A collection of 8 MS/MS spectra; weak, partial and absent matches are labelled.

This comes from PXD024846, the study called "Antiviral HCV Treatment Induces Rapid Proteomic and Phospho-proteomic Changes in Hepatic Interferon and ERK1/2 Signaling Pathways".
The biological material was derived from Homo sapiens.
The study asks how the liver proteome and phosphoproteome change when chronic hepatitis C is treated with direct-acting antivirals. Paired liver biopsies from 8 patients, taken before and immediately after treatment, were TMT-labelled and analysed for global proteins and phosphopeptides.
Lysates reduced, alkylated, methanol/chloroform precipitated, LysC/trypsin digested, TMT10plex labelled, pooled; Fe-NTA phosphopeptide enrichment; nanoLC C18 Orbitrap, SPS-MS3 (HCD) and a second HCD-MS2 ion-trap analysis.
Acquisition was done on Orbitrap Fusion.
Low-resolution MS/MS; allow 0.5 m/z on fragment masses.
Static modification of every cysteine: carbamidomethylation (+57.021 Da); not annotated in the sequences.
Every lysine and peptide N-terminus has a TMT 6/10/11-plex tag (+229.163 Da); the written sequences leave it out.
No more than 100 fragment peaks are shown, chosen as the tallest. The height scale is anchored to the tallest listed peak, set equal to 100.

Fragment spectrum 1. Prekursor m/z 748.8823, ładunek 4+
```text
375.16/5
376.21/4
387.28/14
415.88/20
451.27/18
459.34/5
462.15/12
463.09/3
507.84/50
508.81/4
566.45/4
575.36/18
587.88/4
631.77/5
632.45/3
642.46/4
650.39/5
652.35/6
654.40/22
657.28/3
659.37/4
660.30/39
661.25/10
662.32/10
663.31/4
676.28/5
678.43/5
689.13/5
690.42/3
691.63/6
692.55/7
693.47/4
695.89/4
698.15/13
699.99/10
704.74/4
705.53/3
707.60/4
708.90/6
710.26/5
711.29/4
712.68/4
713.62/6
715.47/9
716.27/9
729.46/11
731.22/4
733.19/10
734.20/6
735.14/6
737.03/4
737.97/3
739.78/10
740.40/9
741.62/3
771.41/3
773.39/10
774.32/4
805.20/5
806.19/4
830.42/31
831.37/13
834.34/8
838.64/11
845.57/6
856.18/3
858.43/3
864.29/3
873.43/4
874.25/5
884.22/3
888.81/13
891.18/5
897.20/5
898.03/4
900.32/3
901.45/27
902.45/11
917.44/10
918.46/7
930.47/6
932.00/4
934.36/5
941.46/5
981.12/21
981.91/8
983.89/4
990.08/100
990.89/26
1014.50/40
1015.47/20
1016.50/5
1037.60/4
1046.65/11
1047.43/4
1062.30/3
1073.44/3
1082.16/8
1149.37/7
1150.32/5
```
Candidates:
- VTTEIQLPSQS(ph)PVEEQSPASLSSLR, probability 85%
- VTTEIQLPS(ph)QSPVEEQSPASLSSLR, probability 10%
Peak assignments for the first candidate: 990.08 is y(18)²⁺ | 507.84 is b(7)²⁺ | 1014.50 is b(7) | 660.30 is b(4) | 830.42 is y(8) | 901.45 is b(6) | 981.12 is y(18)-H2O²⁺ | 415.88 is y(8)²⁺ | 1015.47 is b(7) iso1 | 575.36 is y(5) | 387.28 is b(5)²⁺ | 831.37 is y(8) iso1 | 888.81 is y(16)-H2O²⁺ | 462.15 is y(4) | 1046.65 is y(19)²⁺ | 902.45 is b(6) iso1 | 661.25 is b(4) iso1 | 773.39 is b(5) | 917.44 is y(9) | 662.32 is y(6) | 834.34 is y(15)²⁺ | 918.46 is y(9) iso1 | 375.16 is y(3) | 774.32 is b(5) iso1 | 663.31 is y(6) iso1 | 463.09 is y(4) iso1

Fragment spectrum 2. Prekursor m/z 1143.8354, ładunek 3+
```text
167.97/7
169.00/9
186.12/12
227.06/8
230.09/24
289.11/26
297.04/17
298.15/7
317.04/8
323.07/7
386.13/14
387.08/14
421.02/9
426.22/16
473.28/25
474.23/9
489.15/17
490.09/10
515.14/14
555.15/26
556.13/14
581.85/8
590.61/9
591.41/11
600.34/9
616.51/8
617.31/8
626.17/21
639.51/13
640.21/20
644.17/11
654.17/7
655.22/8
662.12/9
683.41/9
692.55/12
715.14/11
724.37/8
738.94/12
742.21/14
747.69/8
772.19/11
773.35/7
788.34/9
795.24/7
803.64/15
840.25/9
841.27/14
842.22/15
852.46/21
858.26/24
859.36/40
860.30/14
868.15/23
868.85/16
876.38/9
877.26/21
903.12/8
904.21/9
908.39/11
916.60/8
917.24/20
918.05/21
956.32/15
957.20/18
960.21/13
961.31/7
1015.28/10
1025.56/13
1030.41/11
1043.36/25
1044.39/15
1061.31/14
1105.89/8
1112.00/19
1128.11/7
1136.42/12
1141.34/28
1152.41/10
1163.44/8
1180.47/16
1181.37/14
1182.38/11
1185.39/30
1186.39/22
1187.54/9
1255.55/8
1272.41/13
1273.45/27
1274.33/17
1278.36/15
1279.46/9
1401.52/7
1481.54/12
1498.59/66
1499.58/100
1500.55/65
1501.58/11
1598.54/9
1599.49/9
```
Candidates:
- SS(ph)EEVDGQHPAQEEVPESPQTSGPEAENR, probability 85%
- S(ph)SEEVDGQHPAQEEVPESPQTSGPEAENR, probability 10%
Peak assignments for the first candidate: 1498.59 is y(14) | 859.36 is y(8) | 1185.39 is y(11) | 1141.34 is b(8) | 289.11 is y(2) | 1043.36 is b(8)-H3PO4 | 1186.39 is y(11) iso1 | 852.46 is b(13)²⁺ | 489.15 is y(4) | 1180.47 is b(9)-H3PO4 | 956.32 is b(6) | 1278.36 is b(9) | 1044.39 is b(8)-H3PO4 iso1 | 515.14 is b(3)-H3PO4 | 841.27 is b(5) | 386.13 is b(2)-H3PO4 | 742.21 is b(4) | 860.30 is y(8) iso1 | 1181.37 is b(9)-H3PO4 iso1 | 1272.41 is y(12) | 639.51 is b(10)-H3PO4²⁺ or b(9)²⁺ | 1481.54 is y(14)-NH3 | 738.94 is b(12)-H3PO4²⁺ | 1030.41 is b(17)-H3PO4²⁺ | 772.19 is y(7) | 644.17 is b(4)-H3PO4 | 1279.46 is b(9) iso1 | 317.04 is b(1) | 1401.52 is y(13)

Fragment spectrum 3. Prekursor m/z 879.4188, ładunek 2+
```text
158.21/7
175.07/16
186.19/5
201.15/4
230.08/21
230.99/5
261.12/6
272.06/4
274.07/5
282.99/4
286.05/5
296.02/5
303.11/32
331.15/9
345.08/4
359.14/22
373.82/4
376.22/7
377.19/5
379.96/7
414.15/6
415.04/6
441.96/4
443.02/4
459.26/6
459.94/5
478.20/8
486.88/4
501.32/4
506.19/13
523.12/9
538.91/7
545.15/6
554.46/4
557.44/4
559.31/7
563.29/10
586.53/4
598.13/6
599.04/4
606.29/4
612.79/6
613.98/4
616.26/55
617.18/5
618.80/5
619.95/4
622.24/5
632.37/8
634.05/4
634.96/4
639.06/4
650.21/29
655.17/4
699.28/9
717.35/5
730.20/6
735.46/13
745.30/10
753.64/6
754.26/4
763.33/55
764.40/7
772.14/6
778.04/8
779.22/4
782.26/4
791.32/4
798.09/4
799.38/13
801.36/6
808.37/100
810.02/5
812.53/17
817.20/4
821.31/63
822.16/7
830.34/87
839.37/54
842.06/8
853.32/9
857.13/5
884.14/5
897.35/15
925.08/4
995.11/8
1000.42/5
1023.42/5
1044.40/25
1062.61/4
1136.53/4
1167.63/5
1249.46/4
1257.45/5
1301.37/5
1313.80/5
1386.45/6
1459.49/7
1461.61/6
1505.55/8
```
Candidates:
- EFGSLPTT(ph)PSEQR, probability 60%
- EFGSLPT(ph)TPSEQR, probability 35%
Peak assignments for the first candidate: 830.34 is precursor-H3PO4²⁺ | 763.33 is b(5) | 616.26 is y(5) | 303.11 is y(2) | 650.21 is b(4) | 1044.40 is b(8)-H3PO4 | 359.14 is b(1) | 175.07 is y(1) | 897.35 is y(8)-H3PO4 | 735.46 is a(5) | 506.19 is b(2) | 745.30 is b(5)-H2O | 563.29 is b(3) | 331.15 is a(1) | 699.28 is y(6)-H3PO4 | 478.20 is a(2) | 632.37 is b(4)-H2O | 764.40 is b(5) iso1 | 545.15 is b(3)-H2O | 414.15 is y(3)-H2O | 286.05 is y(2)-NH3 | 617.18 is y(5) iso1 | 622.24 is a(4)

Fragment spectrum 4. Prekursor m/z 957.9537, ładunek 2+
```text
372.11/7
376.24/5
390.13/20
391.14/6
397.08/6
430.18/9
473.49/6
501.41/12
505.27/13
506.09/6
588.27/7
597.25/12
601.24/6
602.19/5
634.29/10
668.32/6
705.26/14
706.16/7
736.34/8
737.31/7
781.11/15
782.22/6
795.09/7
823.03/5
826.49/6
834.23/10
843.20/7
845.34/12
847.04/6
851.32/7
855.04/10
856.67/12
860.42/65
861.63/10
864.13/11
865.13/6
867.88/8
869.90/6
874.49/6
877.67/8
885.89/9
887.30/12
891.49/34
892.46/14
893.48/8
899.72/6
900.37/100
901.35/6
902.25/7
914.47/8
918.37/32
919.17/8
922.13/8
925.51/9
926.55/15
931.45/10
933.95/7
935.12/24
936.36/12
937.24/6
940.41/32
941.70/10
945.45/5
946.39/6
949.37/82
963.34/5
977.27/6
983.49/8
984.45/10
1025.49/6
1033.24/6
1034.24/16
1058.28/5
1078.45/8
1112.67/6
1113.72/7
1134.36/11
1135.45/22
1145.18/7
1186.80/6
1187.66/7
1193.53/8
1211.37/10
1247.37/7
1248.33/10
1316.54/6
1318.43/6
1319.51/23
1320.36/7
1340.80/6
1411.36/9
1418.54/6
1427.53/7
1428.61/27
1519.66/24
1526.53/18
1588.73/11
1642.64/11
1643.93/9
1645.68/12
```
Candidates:
- S(ph)TVALTAAGEAEDGTGR, probability 80%
- ST(ph)VALTAAGEAEDGTGR, probability 20%
Peak assignments for the first candidate: 949.37 is precursor-H2O²⁺ | 891.49 is y(9) | 390.13 is y(4) | 781.11 is b(5) | 926.55 is b(8)-H3PO4 | 892.46 is y(9) iso1 | 705.26 is y(7) | 505.27 is y(5) | 597.25 is b(3) | 1134.36 is y(12) | 1642.64 is b(16)-H3PO4 | 834.23 is y(8) | 634.29 is y(6) | 925.51 is a(7) | 983.49 is b(9)-H3PO4 | 1427.53 is b(13)-H3PO4 | 706.16 is y(7) iso1 | 372.11 is y(4)-H2O | 1112.67 is b(10)-H3PO4 | 1318.43 is y(14) | 391.14 is y(4) iso1 | 506.09 is y(5) iso1 | 668.32 is b(4) | 397.08 is b(1) | 782.22 is b(5) iso1 | 945.45 is y(10)-NH3

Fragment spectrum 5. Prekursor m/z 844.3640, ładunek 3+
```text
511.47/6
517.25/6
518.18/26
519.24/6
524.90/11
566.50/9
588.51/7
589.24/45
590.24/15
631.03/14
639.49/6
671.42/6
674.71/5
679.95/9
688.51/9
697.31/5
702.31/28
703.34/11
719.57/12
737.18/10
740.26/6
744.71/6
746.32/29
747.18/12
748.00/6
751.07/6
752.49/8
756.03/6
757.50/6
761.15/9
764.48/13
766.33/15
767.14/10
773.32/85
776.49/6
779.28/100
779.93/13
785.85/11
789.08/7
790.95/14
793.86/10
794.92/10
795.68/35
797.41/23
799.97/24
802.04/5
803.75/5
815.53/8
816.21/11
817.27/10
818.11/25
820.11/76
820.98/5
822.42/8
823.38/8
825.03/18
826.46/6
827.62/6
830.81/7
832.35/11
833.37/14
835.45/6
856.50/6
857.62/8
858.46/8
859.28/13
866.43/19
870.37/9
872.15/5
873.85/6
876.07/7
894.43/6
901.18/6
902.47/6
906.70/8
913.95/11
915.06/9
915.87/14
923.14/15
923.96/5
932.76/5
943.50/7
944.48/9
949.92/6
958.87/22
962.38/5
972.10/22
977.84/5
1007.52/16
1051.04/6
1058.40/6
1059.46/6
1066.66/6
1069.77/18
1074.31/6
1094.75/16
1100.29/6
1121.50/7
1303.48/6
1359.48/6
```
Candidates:
- SRT(ph)S(ph)VQT(ph)EDDQLIAGQSAR, probability 40%
- S(ph)RTS(ph)VQT(ph)EDDQLIAGQSAR, probability 35%
- S(ph)RT(ph)SVQT(ph)EDDQLIAGQSAR, probability 20%
Peak assignments for the first candidate: 589.24 is y(6) | 702.31 is y(7) | 518.18 is y(5) | 797.41 is y(8)-H2O or y(14)-H2O²⁺ | 972.10 is b(13)²⁺ | 866.43 is b(12)-H3PO4²⁺ | 1094.75 is b(17)-H3PO4²⁺ | 1007.52 is b(14)²⁺ | 923.14 is b(13)-H3PO4²⁺ | 590.24 is y(6) iso1 | 631.03 is b(8)-H3PO4²⁺ | 785.85 is b(10)-H2O²⁺ | 703.34 is y(7) iso1 | 524.90 is b(6)²⁺ | 794.92 is b(10)²⁺ | 737.18 is b(9)²⁺ | 688.51 is b(9)-H3PO4²⁺ | 566.50 is b(7)-H3PO4²⁺ | 679.95 is b(8)²⁺ | 815.53 is y(8) | 822.42 is b(5)-H3PO4 | 943.50 is y(9) | 519.24 is y(5) iso1 | 1058.40 is y(10) | 1051.04 is b(16)-H3PO4²⁺ | 757.50 is y(14)-H3PO4²⁺

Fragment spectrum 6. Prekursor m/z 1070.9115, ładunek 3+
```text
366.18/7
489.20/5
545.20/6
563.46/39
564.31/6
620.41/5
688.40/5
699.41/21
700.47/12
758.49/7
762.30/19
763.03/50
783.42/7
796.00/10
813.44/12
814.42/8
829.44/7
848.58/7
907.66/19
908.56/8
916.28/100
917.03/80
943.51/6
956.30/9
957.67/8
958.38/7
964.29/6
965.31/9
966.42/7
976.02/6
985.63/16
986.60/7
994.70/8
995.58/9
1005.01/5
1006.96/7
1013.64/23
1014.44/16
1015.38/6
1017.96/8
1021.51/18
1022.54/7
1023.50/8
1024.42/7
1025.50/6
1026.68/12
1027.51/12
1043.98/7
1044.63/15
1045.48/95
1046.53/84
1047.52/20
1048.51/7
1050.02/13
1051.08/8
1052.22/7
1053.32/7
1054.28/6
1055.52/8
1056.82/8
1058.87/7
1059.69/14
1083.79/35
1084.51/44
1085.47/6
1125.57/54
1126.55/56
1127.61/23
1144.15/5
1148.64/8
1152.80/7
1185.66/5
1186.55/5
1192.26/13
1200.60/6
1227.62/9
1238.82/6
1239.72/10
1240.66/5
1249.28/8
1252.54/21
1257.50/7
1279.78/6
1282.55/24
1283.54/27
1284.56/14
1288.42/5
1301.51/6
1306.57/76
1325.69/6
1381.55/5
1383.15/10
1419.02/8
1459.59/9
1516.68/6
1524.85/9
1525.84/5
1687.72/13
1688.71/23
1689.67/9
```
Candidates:
- TQLWASEPGT(ph)PPLPTSLPSQNPILK, probability 85%
- TQLWASEPGTPPLPT(ph)SLPSQNPILK, probability 5%
Peak assignments for the first candidate: 916.28 is y(15)²⁺ or b(6) | 1045.48 is b(7) | 1126.55 is b(19)-H2O²⁺ | 1125.57 is y(8) | 563.46 is y(8)²⁺ | 1083.79 is y(18)²⁺ | 1282.55 is b(10)-H3PO4 | 699.41 is y(4) | 762.30 is y(12)²⁺ | 1687.72 is b(13) | 813.44 is y(5) | 1227.62 is y(21)²⁺ | 1459.59 is b(11)-H2O | 994.70 is b(17)-H3PO4²⁺ | 957.67 is y(16)-H3PO4²⁺ | 814.42 is y(5) iso1 | 758.49 is b(4) | 829.44 is b(5) | 943.51 is b(15)²⁺ | 1238.82 is y(9) | 1325.69 is y(10) | 489.20 is y(2)

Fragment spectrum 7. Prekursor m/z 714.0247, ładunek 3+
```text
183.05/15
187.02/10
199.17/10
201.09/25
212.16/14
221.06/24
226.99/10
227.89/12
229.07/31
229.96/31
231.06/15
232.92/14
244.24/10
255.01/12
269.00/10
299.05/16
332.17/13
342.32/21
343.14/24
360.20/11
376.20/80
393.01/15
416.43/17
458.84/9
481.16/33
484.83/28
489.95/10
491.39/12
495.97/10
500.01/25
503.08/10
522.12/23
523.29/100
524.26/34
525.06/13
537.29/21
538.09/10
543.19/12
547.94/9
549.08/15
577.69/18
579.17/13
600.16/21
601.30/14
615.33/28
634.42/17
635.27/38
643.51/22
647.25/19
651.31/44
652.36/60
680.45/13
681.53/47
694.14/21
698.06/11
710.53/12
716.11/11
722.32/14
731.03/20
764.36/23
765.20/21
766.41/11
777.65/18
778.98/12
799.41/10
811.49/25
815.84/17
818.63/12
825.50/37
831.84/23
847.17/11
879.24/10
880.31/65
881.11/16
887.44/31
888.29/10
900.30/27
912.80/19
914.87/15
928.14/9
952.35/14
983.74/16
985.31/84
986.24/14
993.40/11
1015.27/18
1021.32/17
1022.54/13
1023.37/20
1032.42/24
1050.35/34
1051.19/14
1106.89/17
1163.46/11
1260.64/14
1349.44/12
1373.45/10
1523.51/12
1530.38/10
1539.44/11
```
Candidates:
- LS(ph)STDDGYIDLQFK, probability 70%
- LSS(ph)TDDGYIDLQFK, probability 20%
- LSST(ph)DDGYIDLQFK, probability 5%
Peak assignments for the first candidate: 523.29 is y(2) | 985.31 is b(7) | 376.20 is y(1) | 681.53 is precursor-H3PO4³⁺ | 651.31 is y(3) | 1050.35 is b(8)-H3PO4 | 524.26 is y(2) iso1 | 887.44 is b(7)-H3PO4 | 900.30 is a(6) | 343.14 is b(1) | 764.36 is y(4) | 815.84 is y(12)²⁺ | 986.24 is b(7) iso1 | 1051.19 is b(8)-H3PO4 iso1 | 722.32 is y(10)²⁺ | 579.17 is b(3)-H2O | 1163.46 is b(9)-H3PO4 | 888.29 is b(7)-H3PO4 iso1

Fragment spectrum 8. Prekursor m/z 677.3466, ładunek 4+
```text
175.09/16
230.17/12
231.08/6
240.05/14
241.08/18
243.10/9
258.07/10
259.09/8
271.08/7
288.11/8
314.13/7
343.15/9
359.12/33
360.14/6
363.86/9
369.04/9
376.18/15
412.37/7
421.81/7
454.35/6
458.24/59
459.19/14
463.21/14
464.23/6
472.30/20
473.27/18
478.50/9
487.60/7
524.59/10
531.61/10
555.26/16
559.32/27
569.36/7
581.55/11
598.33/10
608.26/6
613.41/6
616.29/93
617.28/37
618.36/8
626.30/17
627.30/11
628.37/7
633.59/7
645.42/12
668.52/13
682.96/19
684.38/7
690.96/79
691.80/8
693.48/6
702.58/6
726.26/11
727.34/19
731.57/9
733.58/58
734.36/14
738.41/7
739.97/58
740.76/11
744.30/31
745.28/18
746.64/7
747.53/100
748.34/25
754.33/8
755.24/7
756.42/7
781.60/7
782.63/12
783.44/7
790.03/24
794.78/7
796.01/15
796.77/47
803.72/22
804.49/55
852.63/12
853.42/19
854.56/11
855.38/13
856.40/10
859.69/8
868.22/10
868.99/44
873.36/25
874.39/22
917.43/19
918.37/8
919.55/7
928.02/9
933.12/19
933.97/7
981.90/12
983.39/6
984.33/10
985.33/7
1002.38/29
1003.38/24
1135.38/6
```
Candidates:
- LDPAQS(ph)ASRENLLEEQGSIALR, probability 95%
Peak assignments: 747.53 is b(12)-H3PO4²⁺ | 616.29 is y(6) | 690.96 is b(11)-H3PO4²⁺ | 458.24 is b(2) | 739.97 is b(11)²⁺ | 796.77 is b(12)²⁺ | 617.28 is y(6) iso1 | 359.12 is y(3) | 744.30 is y(7) | 1002.38 is y(9) | 559.32 is y(5) | 873.36 is y(8) | 472.30 is y(4) | 917.43 is b(14)²⁺ | 682.96 is b(10)²⁺ | 727.34 is y(7)-NH3 or y(13)-H2O²⁺ | 933.12 is b(15)-H3PO4²⁺ | 745.28 is y(7) iso1 | 626.30 is b(4) | 175.09 is y(1) | 555.26 is b(3) | 459.19 is b(2) iso1 | 855.38 is y(8)-H2O | 981.90 is b(15)²⁺ | 598.33 is a(4) or y(6)-H2O | 928.02 is y(17)-H3PO4²⁺ | 343.15 is b(1) | 288.11 is y(2) | 754.33 is b(5) | 271.08 is y(2)-NH3 | 569.36 is b(9)-H3PO4²⁺ | 360.14 is y(3) iso1 | 608.26 is b(4)-H2O